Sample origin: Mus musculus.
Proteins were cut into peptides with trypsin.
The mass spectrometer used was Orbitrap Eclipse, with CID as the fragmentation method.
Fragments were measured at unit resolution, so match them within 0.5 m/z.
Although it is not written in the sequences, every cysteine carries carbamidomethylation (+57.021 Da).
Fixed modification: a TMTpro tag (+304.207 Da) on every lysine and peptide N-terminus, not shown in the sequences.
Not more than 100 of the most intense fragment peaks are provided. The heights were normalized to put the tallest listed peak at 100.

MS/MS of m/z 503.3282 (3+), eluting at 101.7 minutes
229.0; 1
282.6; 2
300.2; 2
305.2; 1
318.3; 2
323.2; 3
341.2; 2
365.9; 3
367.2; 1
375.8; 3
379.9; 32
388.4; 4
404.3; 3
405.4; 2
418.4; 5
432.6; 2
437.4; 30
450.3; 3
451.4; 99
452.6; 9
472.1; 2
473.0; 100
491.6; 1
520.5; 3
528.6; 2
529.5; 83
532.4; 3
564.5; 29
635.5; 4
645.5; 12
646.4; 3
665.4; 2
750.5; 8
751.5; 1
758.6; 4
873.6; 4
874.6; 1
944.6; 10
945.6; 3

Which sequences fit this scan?
VQLIDALK - 99%

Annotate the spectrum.
y1 at 451.4, y2 at 564.5, y3 at 635.5, y4 at 750.5, y4^2 at 375.8, b1 at 404.3, b2 at 532.4, b3 at 645.5, b4 at 758.6, b4^2 at 379.9, b5 at 873.6, b5^2 at 437.4, b6 at 944.6, b6^2 at 473.0, b7^2 at 529.5, b7-H2O^2 at 520.5, b3+i at 646.4, y4+i at 751.5, b5+i at 874.6, b6+i at 945.6

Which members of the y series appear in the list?
y1, y2, y3 and y4.

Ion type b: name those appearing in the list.
b1, b2, b3, b4, b5, b6 and b7.

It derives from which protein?
BBSome complex member BBS7 (Bbs7, Q8K2G4), residues 623 to 630.

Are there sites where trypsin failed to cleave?
The peptide contains none.